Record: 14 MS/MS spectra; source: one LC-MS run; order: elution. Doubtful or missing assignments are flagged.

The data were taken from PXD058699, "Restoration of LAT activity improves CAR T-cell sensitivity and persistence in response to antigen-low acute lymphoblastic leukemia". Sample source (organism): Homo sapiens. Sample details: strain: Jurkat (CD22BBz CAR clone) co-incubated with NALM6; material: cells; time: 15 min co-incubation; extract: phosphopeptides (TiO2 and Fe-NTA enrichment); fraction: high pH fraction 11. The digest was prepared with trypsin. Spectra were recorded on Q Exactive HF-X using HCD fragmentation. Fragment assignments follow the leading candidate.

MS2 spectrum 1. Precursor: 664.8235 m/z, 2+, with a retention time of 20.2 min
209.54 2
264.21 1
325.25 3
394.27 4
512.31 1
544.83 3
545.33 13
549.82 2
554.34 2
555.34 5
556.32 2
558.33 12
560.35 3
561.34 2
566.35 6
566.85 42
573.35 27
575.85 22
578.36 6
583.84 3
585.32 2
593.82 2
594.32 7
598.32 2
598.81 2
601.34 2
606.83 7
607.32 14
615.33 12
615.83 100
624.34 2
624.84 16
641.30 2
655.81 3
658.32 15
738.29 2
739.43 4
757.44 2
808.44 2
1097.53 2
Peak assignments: b2 = 325.25, b3-H3PO4 = 394.27, y5-H2O = 555.34, y5-NH3 = 556.32, y5 = 573.35, p-H3PO4++ = 615.83, p-H2O++ = 655.81, b5-H3PO4 = 658.32, b5-H2O = 738.29, y7-H3PO4 = 739.43
Proposed sequence: R(+6)R(+6)S(ph)PS(ph)PPPTR(+6), likely

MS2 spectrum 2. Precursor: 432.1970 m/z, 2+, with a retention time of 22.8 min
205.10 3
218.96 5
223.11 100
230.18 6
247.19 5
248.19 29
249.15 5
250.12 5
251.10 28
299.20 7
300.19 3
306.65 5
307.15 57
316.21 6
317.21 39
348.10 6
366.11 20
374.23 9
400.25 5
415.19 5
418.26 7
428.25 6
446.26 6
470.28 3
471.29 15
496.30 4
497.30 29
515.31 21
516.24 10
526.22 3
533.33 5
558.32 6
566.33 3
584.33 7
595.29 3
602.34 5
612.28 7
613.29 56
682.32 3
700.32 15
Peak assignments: a2 = 223.11, y2-H2O = 230.18, y2 = 248.19, b2 = 251.10, y5++ = 307.15, y3-H3PO4 = 317.21, PTS(ph)-H2O internal = 348.10, PTS(ph) internal = 366.11, y3 = 415.19, y4-H3PO4 = 418.26, y5-H3PO4 = 515.31, y4 = 516.24, y6-H3PO4 = 602.34, y5 = 613.29, y6-H2O = 682.32, y6 = 700.32
Proposed sequence: YSPTS(ph)PK(+4), confident
Modified residues: phosphorylation on S5 and a SILAC label on K7
Chemical formula: C35H51[2H]4N8O15P
Calculated monoisotopic mass: 862.3776 Da
Cleavages seen: 5 of 6
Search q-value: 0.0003

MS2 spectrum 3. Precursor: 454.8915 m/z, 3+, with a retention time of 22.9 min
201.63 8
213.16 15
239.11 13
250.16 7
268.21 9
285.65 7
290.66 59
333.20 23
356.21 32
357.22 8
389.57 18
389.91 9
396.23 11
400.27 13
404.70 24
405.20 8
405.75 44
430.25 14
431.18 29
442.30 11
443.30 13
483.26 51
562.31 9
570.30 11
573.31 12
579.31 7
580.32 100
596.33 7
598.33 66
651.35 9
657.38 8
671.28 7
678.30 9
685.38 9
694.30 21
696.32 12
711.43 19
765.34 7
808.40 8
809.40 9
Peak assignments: b2 = 250.16, y5++ = 290.66, b3-H3PO4 = 333.20, y3 = 396.23, b4-H3PO4 = 430.25, b3 = 431.18, y4 = 483.26, y5-H2O = 562.31, y5 = 580.32, y6 = 651.35, b7-H3PO4 = 685.38, b6-H2O = 694.30, b7-H2O = 765.34
Proposed sequence: SR(+6)T(ph)PPSAPSQSR(+6), probable; or S(ph)R(+6)TPPSAPSQSR(+6), unlikely
The doubt is over which residue is modified.
Modified residues: a heavy SILAC label on R2, phosphorylation on T3 and a heavy SILAC label on R12
Chemical formula: C39[13C]12H88N19O22P
Calculated monoisotopic mass: 1361.6492 Da
Cleavages seen: 6 of 11

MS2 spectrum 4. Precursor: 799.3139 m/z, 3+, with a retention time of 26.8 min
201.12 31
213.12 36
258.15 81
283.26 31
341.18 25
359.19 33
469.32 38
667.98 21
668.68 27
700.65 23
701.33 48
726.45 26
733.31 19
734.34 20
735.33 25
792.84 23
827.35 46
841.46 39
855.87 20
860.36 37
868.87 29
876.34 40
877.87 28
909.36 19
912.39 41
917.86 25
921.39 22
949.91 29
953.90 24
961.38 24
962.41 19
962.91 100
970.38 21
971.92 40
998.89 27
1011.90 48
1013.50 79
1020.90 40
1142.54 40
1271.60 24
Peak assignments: b3 = 258.15, y2 = 283.26, b4-H2O = 341.18, b4 = 359.19, y4 = 469.32, y13-H3PO4++ = 735.33, y14-H3PO4++ = 792.84, y7 = 841.46, y15-H3PO4++ = 876.34, y17-H3PO4++ = 970.38, y9 = 1013.50, y18-H3PO4++ = 1020.90, y10 = 1142.54, y11 = 1271.60
Proposed sequence: TGVTSTS(ph)DS(ph)EEEGDDQEGEK(+4)K(+4), probable
Modified residues: phosphorylation on S7, phosphorylation on S9, a SILAC label on K20 and a SILAC label on K21
Chemical formula: C86H132[2H]8N24O51P2
Calculated monoisotopic mass: 2394.9077 Da
Cleavages seen: 8 of 20

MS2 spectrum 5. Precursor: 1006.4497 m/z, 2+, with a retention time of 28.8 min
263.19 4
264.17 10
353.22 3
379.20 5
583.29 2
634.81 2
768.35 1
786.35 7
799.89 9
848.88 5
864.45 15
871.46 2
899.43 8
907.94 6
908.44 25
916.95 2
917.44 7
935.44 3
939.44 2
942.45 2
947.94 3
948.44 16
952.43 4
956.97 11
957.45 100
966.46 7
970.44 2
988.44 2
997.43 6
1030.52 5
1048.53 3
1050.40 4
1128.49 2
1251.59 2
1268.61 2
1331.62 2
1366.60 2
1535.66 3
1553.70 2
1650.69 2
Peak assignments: y5 = 583.29, y13-H3PO4++ = 634.81, y16-H3PO4++ = 799.89, y16++ = 848.88, y8-H3PO4 = 871.46, p-H3PO4++ = 957.45, p-H2O++ = 997.43, y13-H3PO4 = 1268.61, b14-H3PO4 = 1331.62, y13 = 1366.60
Proposed sequence: SIDTQTPGGADR(+6)GS(ph)NNSSR(+6), possible

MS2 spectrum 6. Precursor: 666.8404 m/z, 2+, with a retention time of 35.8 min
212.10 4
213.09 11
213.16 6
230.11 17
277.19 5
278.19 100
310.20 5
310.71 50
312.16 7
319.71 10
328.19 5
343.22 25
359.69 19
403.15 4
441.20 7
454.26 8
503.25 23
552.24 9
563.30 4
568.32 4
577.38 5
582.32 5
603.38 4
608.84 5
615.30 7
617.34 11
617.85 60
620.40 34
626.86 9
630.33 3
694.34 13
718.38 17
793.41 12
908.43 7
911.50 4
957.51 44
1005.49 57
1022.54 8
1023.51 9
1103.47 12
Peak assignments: DP internal = 213.09, b2 = 213.16, y2 = 278.19, y5-H3PO4++ = 310.71, b3 = 328.19, y5++ = 359.69, DTAD internal = 403.15, y3-H2O = 441.20, y8-H3PO4++ = 454.26, y8++ = 503.25, y10-H3PO4++ = 568.32, b6 = 615.30, p-H3PO4++ = 617.85, y5-H3PO4 = 620.40, b7-H2O = 694.34, y5 = 718.38, b9-H3PO4 = 957.51, y8 = 1005.49, y9-H3PO4 = 1022.54
Proposed sequence: VLDTADPR(+6)T(ph)PR(+6), confident
Modified residues: a heavy SILAC label on R8, phosphorylation on T9 and a heavy SILAC label on R11
Chemical formula: C40[13C]12H90N17O21P
Calculated monoisotopic mass: 1331.6637 Da
Cleavages seen: 4 of 10
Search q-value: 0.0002

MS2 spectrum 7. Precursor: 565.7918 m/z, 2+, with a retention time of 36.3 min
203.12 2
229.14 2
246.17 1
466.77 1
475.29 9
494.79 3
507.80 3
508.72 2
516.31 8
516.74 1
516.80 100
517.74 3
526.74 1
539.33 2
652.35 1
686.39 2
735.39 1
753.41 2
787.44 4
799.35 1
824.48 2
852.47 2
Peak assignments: b2-H3PO4 = 246.17, y8-NH3++ = 466.77, y8++ = 475.29, p-H3PO4++ = 516.80, y5 = 539.33, b6-H3PO4 = 652.35, y6 = 686.39, b7-H3PO4 = 753.41, y7 = 787.44, b8-H3PO4 = 852.47
Proposed sequence: T(ph)R(+6)TFSATVR(+6), confident
Modified residues: phosphorylation on T1, a heavy SILAC label on R2 and a heavy SILAC label on R9
Chemical formula: C32[13C]12H76N15O17P
Calculated monoisotopic mass: 1129.5684 Da
Cleavages seen: 4 of 8
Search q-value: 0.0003

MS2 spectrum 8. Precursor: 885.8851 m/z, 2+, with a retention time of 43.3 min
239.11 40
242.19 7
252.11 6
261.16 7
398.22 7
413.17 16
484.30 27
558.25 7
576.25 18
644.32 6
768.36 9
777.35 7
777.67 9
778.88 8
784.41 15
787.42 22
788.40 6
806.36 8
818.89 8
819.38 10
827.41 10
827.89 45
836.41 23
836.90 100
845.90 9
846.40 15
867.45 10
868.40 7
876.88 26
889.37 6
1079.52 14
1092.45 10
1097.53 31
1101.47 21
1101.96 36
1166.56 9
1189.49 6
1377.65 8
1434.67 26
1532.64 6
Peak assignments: b2 = 239.11, y4 = 484.30, b6-H3PO4 = 576.25, y15-H3PO4++ = 768.36, y7 = 784.41, p-H3PO4++ = 836.90, p-H2O++ = 876.88, b9-H3PO4 = 889.37, y10-H2O = 1079.52, y10 = 1097.53, y11-H3PO4 = 1166.56, b12-H3PO4 = 1189.49, y13-H3PO4 = 1377.65, y14-H3PO4 = 1434.67, y14 = 1532.64
Proposed sequence: HTGPNS(ph)PDTANDGFVR(+6), probable
Modified residues: phosphorylation on S6 and a heavy SILAC label on R16
Chemical formula: C64[13C]6H106N23O29P
Calculated monoisotopic mass: 1769.7466 Da
Cleavages seen: 4 of 15

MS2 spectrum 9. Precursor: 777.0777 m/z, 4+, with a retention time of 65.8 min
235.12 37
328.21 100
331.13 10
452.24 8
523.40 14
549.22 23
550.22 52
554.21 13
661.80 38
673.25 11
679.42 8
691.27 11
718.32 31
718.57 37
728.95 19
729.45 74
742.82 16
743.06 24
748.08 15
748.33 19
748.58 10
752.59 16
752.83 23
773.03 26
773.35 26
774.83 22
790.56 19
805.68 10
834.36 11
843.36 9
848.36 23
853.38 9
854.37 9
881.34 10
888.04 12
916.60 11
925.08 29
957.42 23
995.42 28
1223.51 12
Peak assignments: b2 = 235.12, y2 = 328.21, PPDED internal = 554.21, y10-H3PO4++ = 661.80, b6-H2O = 673.25, b6 = 691.27, y23++++ = 742.82, y23++++ 13C = 743.06, p-H3PO4++++ = 752.59, p-H3PO4++++ 13C = 752.83, y18+++ = 805.68, b14-H2O++ = 834.36, b14++ = 843.36, y13-H3PO4++ = 848.36, y7-H3PO4 = 853.38
Proposed sequence: HPPDEDFR(+6)SPQEEDFR(+6)C(cam)PS(ph)DEDFR(+6), likely

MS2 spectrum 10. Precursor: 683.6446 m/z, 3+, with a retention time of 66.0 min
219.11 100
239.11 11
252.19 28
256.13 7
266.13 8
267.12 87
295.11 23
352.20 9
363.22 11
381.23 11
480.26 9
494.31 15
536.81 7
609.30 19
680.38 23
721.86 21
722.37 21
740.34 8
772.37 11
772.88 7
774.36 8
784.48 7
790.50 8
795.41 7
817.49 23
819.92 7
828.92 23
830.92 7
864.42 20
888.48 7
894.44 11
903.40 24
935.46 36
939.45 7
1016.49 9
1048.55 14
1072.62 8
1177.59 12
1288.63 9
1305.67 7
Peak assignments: TH internal = 239.11, y2 = 252.19, HQ internal = 266.13, a2 = 267.12, b2 = 295.11, LTH internal = 352.20, y3-H2O = 363.22, y3 = 381.23, LTHQ internal = 480.26, y4 = 494.31, y6 = 680.38, y13-H3PO4++ = 721.86, b6 = 774.36, y7 = 795.41, y15-H3PO4++ = 828.92, y8-H3PO4 = 864.42, y16-H3PO4++ = 894.44, b7 = 903.40, y9-H3PO4 = 935.46, b8 = 1016.49, y10-H3PO4 = 1048.55, y11-H3PO4 = 1177.59, y12-H3PO4 = 1305.67
Proposed sequence: YMLTHQELAS(ph)DGEIETK(+4), confident
Modified residues: phosphorylation on S10 and a SILAC label on K17
Chemical formula: C84H130[2H]4N21O34PS
Calculated monoisotopic mass: 2047.9111 Da
Cleavages seen: 9 of 16
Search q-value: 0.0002

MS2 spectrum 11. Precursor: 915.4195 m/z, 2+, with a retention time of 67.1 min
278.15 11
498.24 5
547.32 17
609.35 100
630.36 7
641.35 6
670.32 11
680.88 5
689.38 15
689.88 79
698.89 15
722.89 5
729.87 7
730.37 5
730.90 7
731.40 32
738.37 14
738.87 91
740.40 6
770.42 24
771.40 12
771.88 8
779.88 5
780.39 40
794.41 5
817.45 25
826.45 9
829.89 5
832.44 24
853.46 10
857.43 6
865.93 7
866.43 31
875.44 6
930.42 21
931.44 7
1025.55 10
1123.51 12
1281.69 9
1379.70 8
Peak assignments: PPGYK(+4) internal = 547.32, y5 = 609.35, y12-H3PO4++ = 641.35, b7-H3PO4 = 670.32, y13-H3PO4++ = 689.88, y13-H2O++ = 729.87, y13-NH3++ = 730.37, y13++ = 738.87, y14-H3PO4++ = 780.39, y8-H3PO4 = 832.44, p-H3PO4++ = 866.43, y8 = 930.42, b11-H3PO4 = 1123.51, y12-H3PO4 = 1281.69, y12 = 1379.70
Proposed sequence: TAT(ph)PPGYK(+4)PGS(ph)PPSFR(+6), likely; or T(ph)ATPPGYK(+4)PGS(ph)PPSFR(+6), unlikely
The doubt is over which residue is modified.

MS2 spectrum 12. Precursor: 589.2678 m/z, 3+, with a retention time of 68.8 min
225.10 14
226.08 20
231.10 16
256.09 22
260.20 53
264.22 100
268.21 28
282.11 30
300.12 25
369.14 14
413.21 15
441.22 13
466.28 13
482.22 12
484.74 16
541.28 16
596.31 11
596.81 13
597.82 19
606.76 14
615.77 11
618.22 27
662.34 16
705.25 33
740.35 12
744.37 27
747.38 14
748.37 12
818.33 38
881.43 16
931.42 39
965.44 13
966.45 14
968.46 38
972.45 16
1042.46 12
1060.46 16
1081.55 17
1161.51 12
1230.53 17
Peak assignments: y2 = 264.22, y7++ = 441.22, y4 = 466.28, y8++ = 484.74, y9++ = 541.28, y10++ = 597.82, y11++ = 662.34, y6 = 744.37, y13-H3PO4++ = 747.38, y7 = 881.43, y8 = 968.46, y9 = 1081.55
Proposed sequence: SSS(ph)TELLSHYDSDIK(+4), likely; or SSST(ph)ELLSHYDSDIK(+4), unlikely; or S(ph)SSTELLSHYDSDIK(+4), unlikely; or SS(ph)STELLSHYDSDIK(+4), unlikely
The doubt is over which residue is modified.

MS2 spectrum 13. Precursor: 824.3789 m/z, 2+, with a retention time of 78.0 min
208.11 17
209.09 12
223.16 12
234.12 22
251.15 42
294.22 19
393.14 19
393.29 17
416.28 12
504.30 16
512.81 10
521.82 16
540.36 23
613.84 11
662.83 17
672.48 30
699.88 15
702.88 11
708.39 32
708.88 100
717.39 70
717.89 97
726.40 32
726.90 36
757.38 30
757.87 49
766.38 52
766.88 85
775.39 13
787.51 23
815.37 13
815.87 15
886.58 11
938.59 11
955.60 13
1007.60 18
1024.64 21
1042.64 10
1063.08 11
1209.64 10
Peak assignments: b2-H2O = 208.11, b2-NH3 = 209.09, y2 = 294.22, y3 = 393.29, y9-H3PO4++ = 521.82, y4 = 540.36, y11-H3PO4++ = 662.83, y5 = 672.48, p-H3PO4++ = 775.39, y6 = 787.51, p-H2O++ = 815.37, p-NH3++ = 815.87, y7 = 886.58, y8-H3PO4 = 955.60
Proposed sequence: QPS(ph)DSS(ph)VDK(+4)FVLR(+6), probable; or QPS(ph)DS(ph)SVDK(+4)FVLR(+6), unlikely
The doubt is over which residue is modified.
Modified residues: phosphorylation on S3, phosphorylation on S6, a SILAC label on K9 and a heavy SILAC label on R13
Chemical formula: C58[13C]6H102[2H]4N18O28P2
Calculated monoisotopic mass: 1646.7352 Da
Cleavages seen: 6 of 12

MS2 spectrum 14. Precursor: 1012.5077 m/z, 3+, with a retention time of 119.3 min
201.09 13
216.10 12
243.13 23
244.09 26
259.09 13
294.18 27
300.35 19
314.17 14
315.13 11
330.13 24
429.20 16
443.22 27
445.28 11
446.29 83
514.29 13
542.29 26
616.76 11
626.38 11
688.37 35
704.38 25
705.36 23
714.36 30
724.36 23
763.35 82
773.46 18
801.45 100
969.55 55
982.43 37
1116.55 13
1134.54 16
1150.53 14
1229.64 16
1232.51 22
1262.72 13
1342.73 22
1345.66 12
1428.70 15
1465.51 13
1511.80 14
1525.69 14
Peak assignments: AE internal = 201.09, EE internal = 259.09, VPP internal = 294.18, b3 = 314.17, AEE internal = 330.13, AEEV internal = 429.20, b4 = 443.22, y4 = 446.29, a5 = 514.29, b5 = 542.29, y10++ = 616.76, y6-H3PO4 = 626.38, y13-H3PO4++ = 714.36, y6 = 724.36, y13++ = 763.35, b11 = 1116.55, y10-H3PO4 = 1134.54, b12 = 1229.64, y10 = 1232.51, b13 = 1342.73, y13 = 1525.69
Proposed sequence: LAEEVPPPPEGLIPAPPVPETT(ph)PT(ph)PPTK(+4), possible; or LAEEVPPPPEGLIPAPPVPET(ph)TPT(ph)PPTK(+4), unlikely
The doubt is over which residue is modified.